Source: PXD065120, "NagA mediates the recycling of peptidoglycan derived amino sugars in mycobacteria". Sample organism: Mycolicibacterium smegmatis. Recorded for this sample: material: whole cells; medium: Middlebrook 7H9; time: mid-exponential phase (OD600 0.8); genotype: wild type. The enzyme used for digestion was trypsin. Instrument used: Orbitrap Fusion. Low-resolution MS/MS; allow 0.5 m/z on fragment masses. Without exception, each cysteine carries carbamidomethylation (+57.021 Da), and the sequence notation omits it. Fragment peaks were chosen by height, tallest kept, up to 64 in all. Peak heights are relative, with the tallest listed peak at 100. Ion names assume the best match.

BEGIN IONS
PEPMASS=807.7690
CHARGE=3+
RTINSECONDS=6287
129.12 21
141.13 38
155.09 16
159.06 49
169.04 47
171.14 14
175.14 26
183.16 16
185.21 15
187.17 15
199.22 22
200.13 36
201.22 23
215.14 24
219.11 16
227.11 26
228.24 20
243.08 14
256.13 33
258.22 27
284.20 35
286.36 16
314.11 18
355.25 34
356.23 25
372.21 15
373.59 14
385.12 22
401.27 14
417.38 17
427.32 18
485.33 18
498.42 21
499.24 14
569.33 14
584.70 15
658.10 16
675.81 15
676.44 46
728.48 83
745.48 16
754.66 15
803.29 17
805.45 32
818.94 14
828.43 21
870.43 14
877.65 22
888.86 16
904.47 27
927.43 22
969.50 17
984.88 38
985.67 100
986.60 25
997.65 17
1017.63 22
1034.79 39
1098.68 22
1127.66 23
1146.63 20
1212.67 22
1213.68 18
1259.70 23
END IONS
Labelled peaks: 175.14: y1+ +R | 417.38: y3+ +LE | 728.48: y6+ +PTL | 985.67: y9+ +GSL | 1098.68: y10+ +I | 1212.67: y11+ +N | 754.66: y14++ +GTH | 877.65: y16++ +VF | 984.88: y18++ +DV | 169.04: b2+ +AP | 355.25: b3+ +W | 569.33: b5+ +VD | 141.13: a2+ | 159.06: imm W | 986.60: y9+ iso1 | 1213.68: y11+ iso1
Possible sequences: {"APWVDVVFGTHNIGSLPTLLER": 0.99}
Mods: none
Elemental formula: C112H173N29O31
Monoisotopic mass: 2420.2852 Da
Precursor error: -0.0 ppm
Intensity explained: 36%
Bonds covered: 12 of 21
From protein: tRNA-2-methylthio-N(6)-dimethylallyladenosine synthase (miaB, A0QVX5)
Taxon: Mycolicibacterium smegmatis
Order taken from the database: A1-P2, V7-F8, G9-H11, G14-L16, P17-L19, L20-E21